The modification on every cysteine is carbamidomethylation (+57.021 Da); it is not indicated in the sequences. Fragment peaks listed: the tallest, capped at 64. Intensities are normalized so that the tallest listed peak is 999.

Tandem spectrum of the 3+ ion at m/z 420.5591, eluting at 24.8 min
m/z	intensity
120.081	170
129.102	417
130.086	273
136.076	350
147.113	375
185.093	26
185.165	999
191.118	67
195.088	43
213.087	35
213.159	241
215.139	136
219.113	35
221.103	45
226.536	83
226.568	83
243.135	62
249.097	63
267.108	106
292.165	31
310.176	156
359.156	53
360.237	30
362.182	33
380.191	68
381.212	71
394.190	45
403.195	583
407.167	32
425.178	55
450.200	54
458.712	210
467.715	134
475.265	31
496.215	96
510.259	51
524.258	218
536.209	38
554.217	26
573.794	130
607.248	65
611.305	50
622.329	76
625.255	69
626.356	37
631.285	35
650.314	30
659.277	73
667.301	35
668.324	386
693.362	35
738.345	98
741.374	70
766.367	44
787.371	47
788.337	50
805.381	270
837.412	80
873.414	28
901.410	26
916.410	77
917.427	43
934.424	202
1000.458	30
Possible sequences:
* IVIEHGTEAYK (prob. 0.50)
* LVIEHGTEAYK (prob. 0.50)
I/L variants: identical fragment masses.
Interpreted peaks under the best match: 129.102 y_1-H2O; 130.086 y_1-NH3; 136.076 Y immonium; 147.113 y_1; 185.165 a_2; 195.088 int HG; 213.159 b_2; 215.139 int IE-CO; 243.135 int IE; 249.097 int EH-H2O; 267.108 int EH; 292.165 y_2-H2O; 310.176 y_2; 359.156 int GTEA; 362.182 int IEH-H2O; 380.191 int IEH; 381.212 y_3; 394.190 y_7-H2O++; 403.195 y_7++; 425.178 int EHGT; 458.712 y_8-H2O++; 467.715 y_8++; 510.259 y_4; 524.258 y_9++; 573.794 y_10++; 611.305 y_5; 650.314 y_6-H2O; 668.324 y_6; 787.371 y_7-H2O; 805.381 y_7; 916.410 y_8-H2O; 934.424 y_8
Probably mixed in: FAFDGRK [z=2] - 219.113 b_2; 360.237 y_3; 475.265 y_4; 622.329 y_5; 693.362 y_6

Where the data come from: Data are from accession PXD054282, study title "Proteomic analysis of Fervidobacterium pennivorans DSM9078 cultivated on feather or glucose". Source species: Fervidobacterium pennivorans DSM 9078. Conditions of this sample: strain: DSM 9078; genome: CP003260. Enzyme: trypsin. Tandem mass spectra were obtained on Orbitrap Exploris 480.